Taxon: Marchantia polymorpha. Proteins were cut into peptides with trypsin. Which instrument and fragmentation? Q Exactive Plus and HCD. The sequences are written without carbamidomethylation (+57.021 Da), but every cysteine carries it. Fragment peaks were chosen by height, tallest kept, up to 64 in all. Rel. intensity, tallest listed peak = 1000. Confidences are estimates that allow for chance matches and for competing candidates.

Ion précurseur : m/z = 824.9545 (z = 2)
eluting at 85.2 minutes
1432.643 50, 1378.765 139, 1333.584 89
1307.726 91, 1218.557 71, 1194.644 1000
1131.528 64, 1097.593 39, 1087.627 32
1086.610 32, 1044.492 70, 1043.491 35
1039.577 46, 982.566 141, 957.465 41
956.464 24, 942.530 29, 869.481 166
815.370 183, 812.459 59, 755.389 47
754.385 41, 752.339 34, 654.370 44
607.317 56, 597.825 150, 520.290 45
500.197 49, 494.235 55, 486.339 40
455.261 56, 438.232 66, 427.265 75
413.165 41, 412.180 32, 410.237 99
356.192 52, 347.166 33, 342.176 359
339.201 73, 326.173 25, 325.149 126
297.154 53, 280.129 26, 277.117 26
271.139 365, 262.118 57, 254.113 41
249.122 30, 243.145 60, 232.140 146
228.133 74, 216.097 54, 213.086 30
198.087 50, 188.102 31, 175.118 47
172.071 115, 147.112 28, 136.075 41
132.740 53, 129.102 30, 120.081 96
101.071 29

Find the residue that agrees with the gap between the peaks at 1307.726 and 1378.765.
It works out to 71.039, which fits alanine (A) (residue mass 71.037).

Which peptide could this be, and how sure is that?
NGVALPDLGPNDVLVR
Confidence: 0.99

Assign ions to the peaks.
ion	m/z
y1	175.12
y4	486.34
y7	812.46
y8	869.48
y9	982.57
y10	1097.59
y11	1194.64
y11++	597.83
y12	1307.73
y12++	654.37
y13	1378.77
b2	172.07
b3	271.14
b4	342.18
b5	455.26
b3-NH3	254.11
b4-NH3	325.15
b5-NH3	438.23
a3	243.15
a5	427.27
PD internal	213.09
GVA internal	228.13
LPD internal	326.17
Further peaks fit a co-eluting peptide: QSVDSSSMAFLFDGR/2 at m/z 823.88, with b2 216.10, y2 232.14, y3 347.17, y4 494.24, y5 607.32, y6 754.39, y8 956.46, y9 1043.49